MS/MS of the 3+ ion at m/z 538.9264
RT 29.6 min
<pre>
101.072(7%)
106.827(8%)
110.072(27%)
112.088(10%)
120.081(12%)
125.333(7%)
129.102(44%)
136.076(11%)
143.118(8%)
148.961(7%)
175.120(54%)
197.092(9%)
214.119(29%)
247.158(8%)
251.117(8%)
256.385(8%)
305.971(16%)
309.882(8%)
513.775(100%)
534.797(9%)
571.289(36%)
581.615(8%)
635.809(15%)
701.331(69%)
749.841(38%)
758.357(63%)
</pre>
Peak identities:
175.120,y1 +R
513.775,y8^2+
571.289,y9^2+ +D
635.809,y10^2+ +E
701.331,y11^2+ +M
758.357,y12^2+ +N
214.119,b2 +VN
749.841,y12-NH3^2+
197.092,b2-NH3
101.072,Q immonium
110.072,H immonium
112.088,R-NH3 immonium
Sequence: VNMEDLREQTHSR
Assignment confidence: near certain, 99%
Formula: C64H107N23O24S | Precursor mass error: -0.4 ppm | Matched intensity: 74% | Backbone bonds with an ion: 6 of 12 | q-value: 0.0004 | Protein match: Septin-8 (SEPTIN8, Q92599) | Residues: 283-295 | Taxon: Homo sapiens

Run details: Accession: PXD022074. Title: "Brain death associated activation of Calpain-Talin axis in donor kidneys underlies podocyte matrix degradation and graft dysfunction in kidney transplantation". In terms of species, the sample is from Homo sapiens. Recorded for this sample: run type: fraction series; material: kidney cortex biopsy, pooled; fraction: gel slice 13. The sample was digested using trypsin. For these measurements the instrument was Q Exactive HF.